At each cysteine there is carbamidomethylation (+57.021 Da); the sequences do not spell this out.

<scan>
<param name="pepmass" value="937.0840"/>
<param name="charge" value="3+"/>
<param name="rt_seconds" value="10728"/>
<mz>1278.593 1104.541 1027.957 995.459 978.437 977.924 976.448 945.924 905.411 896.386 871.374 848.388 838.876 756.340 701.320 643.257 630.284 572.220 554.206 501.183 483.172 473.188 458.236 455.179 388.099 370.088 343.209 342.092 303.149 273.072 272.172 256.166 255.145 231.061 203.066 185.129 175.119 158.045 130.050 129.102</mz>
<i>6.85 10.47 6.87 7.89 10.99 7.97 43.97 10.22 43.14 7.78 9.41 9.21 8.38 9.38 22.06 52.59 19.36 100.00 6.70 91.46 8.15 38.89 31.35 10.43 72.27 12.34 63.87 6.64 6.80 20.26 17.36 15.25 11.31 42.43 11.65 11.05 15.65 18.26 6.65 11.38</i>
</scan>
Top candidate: (+42.01)-DDDTAVLVIDNGSGMCKAGFAGDDAPR
Estimated probability: 99%
Monoisotopic mass: 2808.2331 Da
Error: -1.0 ppm
Residues the ladder does not order: T4-C16, G22-D23
Matched peaks:
ion	m/z
a1	130.050
b1	158.045
y1	175.119
internal DD-CO	203.066
internal DD	231.061
y2-NH3	255.145
y2	272.172
b2	273.072
y3	343.209
b3-H2O	370.088
b3	388.099
y4	458.236
y6	630.284
y7	701.320
y8	848.388
y9	905.411
y10	976.448
y11	1104.541

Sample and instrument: Sample origin: Homo sapiens. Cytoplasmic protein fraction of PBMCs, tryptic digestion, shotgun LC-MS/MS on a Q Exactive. Recorded for this sample: material: peripheral blood mononuclear cells; treatment: inflammatory stimulation; extract: cytoplasmic protein fraction; method: Q Exactive, shotgun LC-MS/MS. Fragmented using HCD.